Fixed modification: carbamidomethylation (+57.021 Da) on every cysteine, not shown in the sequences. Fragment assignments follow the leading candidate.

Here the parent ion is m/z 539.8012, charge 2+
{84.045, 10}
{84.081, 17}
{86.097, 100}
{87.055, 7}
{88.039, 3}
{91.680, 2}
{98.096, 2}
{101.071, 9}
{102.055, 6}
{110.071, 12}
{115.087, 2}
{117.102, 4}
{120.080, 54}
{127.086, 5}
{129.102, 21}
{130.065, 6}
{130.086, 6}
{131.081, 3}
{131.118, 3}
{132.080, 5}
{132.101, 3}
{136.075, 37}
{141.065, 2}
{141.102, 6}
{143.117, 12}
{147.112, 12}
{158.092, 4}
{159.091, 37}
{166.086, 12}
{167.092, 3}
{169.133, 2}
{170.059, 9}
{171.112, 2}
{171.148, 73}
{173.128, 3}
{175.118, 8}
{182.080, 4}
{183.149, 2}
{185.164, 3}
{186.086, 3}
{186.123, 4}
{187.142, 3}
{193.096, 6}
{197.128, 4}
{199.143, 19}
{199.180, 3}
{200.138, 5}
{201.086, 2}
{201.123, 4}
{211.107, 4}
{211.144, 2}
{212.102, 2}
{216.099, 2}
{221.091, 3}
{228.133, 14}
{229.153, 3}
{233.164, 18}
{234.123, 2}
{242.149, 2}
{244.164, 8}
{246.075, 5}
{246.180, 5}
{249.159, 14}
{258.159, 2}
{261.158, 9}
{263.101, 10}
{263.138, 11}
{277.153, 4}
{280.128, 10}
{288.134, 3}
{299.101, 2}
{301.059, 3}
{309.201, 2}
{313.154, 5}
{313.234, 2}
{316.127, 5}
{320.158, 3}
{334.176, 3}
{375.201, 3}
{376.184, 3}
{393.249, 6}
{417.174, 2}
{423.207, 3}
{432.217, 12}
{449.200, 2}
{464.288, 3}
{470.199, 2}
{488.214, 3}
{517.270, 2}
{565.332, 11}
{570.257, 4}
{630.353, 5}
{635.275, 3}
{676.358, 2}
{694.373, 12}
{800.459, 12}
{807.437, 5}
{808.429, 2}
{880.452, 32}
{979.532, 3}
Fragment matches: 147.112 y1+, 246.180 y2+, 393.249 y3+, 464.288 y4+, 565.332 y5+, 694.373 y6+, 880.452 y7+, 199.143 b2+, 129.102 y1-H2O+, 130.086 y1-NH3+, 229.153 y2-NH3+, 676.358 y6-H2O+, 432.217 y7-NH3++, 171.148 a2+, 320.158 int(TAF), 417.174 int(WET), 449.200 int(ETAF), 488.214 int(WETA), 84.045 E-H2O immonium, 84.081 K-NH3 immonium, 102.055 E immonium, 120.080 F immonium, 159.091 W immonium
Possible peptides:
1) VVWETAFVK: very high, 99%
Monoisotopic mass: 1077.5859 Da; Share of listed intensity explained: 41%; Backbone bonds with an ion: 7 of 8; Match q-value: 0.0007; Residues the ladder does not order: none

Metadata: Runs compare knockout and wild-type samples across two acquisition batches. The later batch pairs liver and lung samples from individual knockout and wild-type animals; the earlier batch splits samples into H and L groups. Experimental condition: genotype: wild type; material: liver. Cleaved with trypsin. Frag. method: HCD.